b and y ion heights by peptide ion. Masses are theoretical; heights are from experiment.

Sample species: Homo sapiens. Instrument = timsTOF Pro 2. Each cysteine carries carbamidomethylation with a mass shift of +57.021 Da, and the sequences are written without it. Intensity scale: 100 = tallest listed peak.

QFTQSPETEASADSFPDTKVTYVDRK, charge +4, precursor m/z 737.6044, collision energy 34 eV
  276.134 / 15 <b2>
  303.214 / 13 <y2>
  377.182 / 28 <b3>
  418.241 / 10 <y3>
  505.241 / 21 <b4>
  555.319 / 24 <y9(2+)>
  592.273 / 57 <b5>
  612.833 / 22 <y10(2+)>
  661.359 / 65 <y11(2+)>
  680.373 / 11 <y5>
  734.893 / 38 <y12(2+)>
  778.409 / 9 <y13(2+)>
  781.420 / 30 <y6>
  818.368 / 39 <b7>
  835.923 / 47 <y14(2+)>
  871.441 / 50 <y15(2+)>
  880.489 / 18 <y7>
  914.957 / 62 <y16(2+)>
  919.416 / 25 <b8>
  950.476 / 100 <y17(2+)>
  1008.584 / 14 <y8>
  1014.997 / 19 <y18(2+)>
  1048.458 / 9 <b9>
  1065.521 / 26 <y19(2+)>
  1109.631 / 20 <y9>
  1119.495 / 14 <b10>
  1178.569 / 4 <y21(2+)>
  1321.711 / 17 <y11>

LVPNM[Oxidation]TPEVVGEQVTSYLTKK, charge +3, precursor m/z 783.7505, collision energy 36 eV
  310.213 / 24 <b3>
  376.255 / 29 <y3>
  489.340 / 9 <y4>
  534.308 / 27 <y9(2+)>
  627.340 / 78 <y11(2+)>
  652.403 / 36 <y5>
  726.409 / 49 <y13(2+)>
  739.435 / 65 <y6>
  839.457 / 48 <y15(2+)>
  840.483 / 72 <y7>
  889.980 / 36 <y16(2+)>
  939.551 / 9 <y8>
  963.498 / 41 <y17(2+)>
  997.502 / 32 <b9>
  1020.520 / 40 <y18(2+)>
  1067.609 / 49 <y9>
  1069.046 / 100 <y19(2+)>
  1096.571 / 9 <b10>
  1196.652 / 50 <y10>
  1253.674 / 56 <y11>
  1677.906 / 20 <y15>

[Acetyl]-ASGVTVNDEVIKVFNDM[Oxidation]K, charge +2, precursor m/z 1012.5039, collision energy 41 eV
  294.148 / 100 <y2>
  670.286 / 79 <y5>
  769.355 / 92 <y6>
  786.363 / 100 <b8>
  897.450 / 54 <y7>
  915.405 / 17 <b9>
  1010.534 / 65 <y8>
  1014.474 / 31 <b10>
  1109.602 / 54 <y9>
  1255.653 / 28 <b12>
  1667.831 / 34 <y14>

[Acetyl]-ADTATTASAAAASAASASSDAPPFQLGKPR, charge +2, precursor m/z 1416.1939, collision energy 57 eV
  401.167 / 84 <b4>
  457.288 / 77 <y4>
  502.214 / 50 <b5>
  603.262 / 42 <b6>
  674.299 / 56 <b7>
  761.331 / 100 <b8>
  832.368 / 58 <b9>
  903.405 / 24 <b10>
  942.552 / 40 <y8>
  974.443 / 41 <b11>
  1039.605 / 78 <y9>
  1045.480 / 73 <b12>
  1110.642 / 49 <y10>
  1225.669 / 28 <y11>

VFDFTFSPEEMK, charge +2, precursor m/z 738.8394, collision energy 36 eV
  247.144 / 15 <b2>
  278.153 / 18 <y2>
  362.171 / 78 <b3>
  407.196 / 21 <y3>
  509.239 / 15 <b4>
  536.238 / 13 <y4>
  610.287 / 24 <b5>
  633.291 / 63 <y5>
  720.323 / 94 <y6>
  757.356 / 20 <b6>
  844.388 / 7 <b7>
  867.392 / 100 <y7>
  968.439 / 95 <y8>
  1070.483 / 5 <b9>
  1115.508 / 43 <y9>
  1199.526 / 5 <b10>
  1230.535 / 59 <y10>
  1330.566 / 7 <b11>
  1377.603 / 2 <y11>

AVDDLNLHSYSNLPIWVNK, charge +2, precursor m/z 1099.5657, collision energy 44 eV
  360.224 / 89 <y3>
  546.303 / 84 <y4>
  628.294 / 42 <b6>
  741.378 / 42 <b7>
  756.440 / 100 <y6>
  878.437 / 53 <b8>
  965.469 / 72 <b9>
  983.567 / 74 <y8>
  1128.532 / 46 <b10>
  1320.695 / 42 <y11>

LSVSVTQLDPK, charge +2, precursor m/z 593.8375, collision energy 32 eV
  244.166 / 62 <y2>
  300.192 / 7 <b3>
  359.193 / 14 <y3>
  387.224 / 12 <b4>
  472.277 / 37 <y4>
  486.292 / 8 <b5>
  600.335 / 39 <y5>
  701.383 / 86 <y6>
  715.398 / 16 <b7>
  800.451 / 41 <y7>
  828.483 / 3 <b8>
  887.483 / 100 <y8>
  943.509 / 18 <b9>
  986.552 / 14 <y9>
  1040.562 / 13 <b10>
  1073.584 / 24 <y10>

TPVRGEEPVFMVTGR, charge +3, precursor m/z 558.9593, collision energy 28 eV
  232.140 / 61 <y2>
  333.188 / 54 <y3>
  405.221 / 44 <y7(2+)>
  432.257 / 71 <y4>
  433.722 / 81 <b8(2+)>
  454.277 / 54 <b4>
  483.256 / 79 <b9(2+)>
  518.268 / 27 <y9(2+)>
  556.790 / 60 <b10(2+)>
  563.297 / 49 <y5>
  622.311 / 47 <b11(2+)>
  640.341 / 39 <b6>
  689.351 / 71 <y12(2+)>
  710.365 / 100 <y6>
  769.384 / 59 <b7>
  787.411 / 34 <y14(2+)>
  809.434 / 47 <y7>
  965.505 / 79 <b9>
  1112.573 / 18 <b10>
  1243.614 / 36 <b11>

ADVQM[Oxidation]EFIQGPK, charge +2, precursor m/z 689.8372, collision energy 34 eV
  244.166 / 18 <y2>
  286.140 / 64 <b3>
  301.187 / 73 <y3>
  414.198 / 5 <b4>
  429.246 / 69 <y4>
  542.330 / 36 <y5>
  561.234 / 27 <b5>
  689.398 / 93 <y6>
  690.276 / 49 <b6>
  818.441 / 53 <y7>
  837.345 / 28 <b7>
  950.429 / 13 <b8>
  965.476 / 100 <y8>
  1078.487 / 22 <b9>
  1093.535 / 65 <y9>
  1192.603 / 55 <y10>

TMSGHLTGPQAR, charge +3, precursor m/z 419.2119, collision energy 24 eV
  236.137 / 59 <y4(2+)>
  374.215 / 45 <y3>
  440.243 / 47 <y8(2+)>
  468.754 / 74 <y9(2+)>
  471.267 / 40 <y4>
  512.270 / 96 <y10(2+)>
  528.289 / 45 <y5>
  577.790 / 100 <y11(2+)>
  629.337 / 99 <y6>
  742.421 / 66 <y7>
  936.501 / 21 <y9>
  1023.533 / 38 <y10>

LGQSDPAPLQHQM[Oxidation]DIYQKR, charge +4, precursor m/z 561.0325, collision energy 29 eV
  297.672 / 12 <y4(2+)>
  299.171 / 11 <b3>
  303.214 / 9 <y2>
  354.214 / 11 <y5(2+)>
  386.203 / 4 <b4>
  431.272 / 9 <y3>
  501.230 / 21 <b5>
  549.274 / 11 <y8(2+)>
  594.336 / 18 <y4>
  598.283 / 8 <b6>
  617.804 / 16 <y9(2+)>
  669.320 / 14 <b7>
  681.833 / 22 <y10(2+)>
  707.420 / 13 <y5>
  738.375 / 10 <y11(2+)>
  786.901 / 100 <y12(2+)>
  822.420 / 7 <y13(2+)>
  822.447 / 8 <y6>
  870.946 / 25 <y14(2+)>
  879.457 / 4 <b9>
  928.460 / 8 <y15(2+)>
  969.482 / 8 <y7>
  971.976 / 13 <y16(2+)>
  1097.541 / 16 <y8>
  1234.600 / 11 <y9>
  1572.795 / 5 <y12>

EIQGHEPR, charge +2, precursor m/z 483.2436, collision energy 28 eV
  243.134 / 14 <b2>
  272.172 / 15 <y2>
  401.214 / 11 <y3>
  538.273 / 13 <y4>
  565.273 / 4 <b5>
  595.295 / 100 <y5>
  694.315 / 18 <b6>
  723.353 / 63 <y6>
  791.368 / 15 <b7>
  836.437 / 19 <y7>

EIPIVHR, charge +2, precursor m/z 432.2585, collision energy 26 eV
  243.134 / 4 <b2>
  312.178 / 14 <y2>
  411.246 / 26 <y3>
  524.330 / 32 <y4>
  621.383 / 100 <y5>
  689.398 / 3 <b6>
  734.467 / 4 <y6>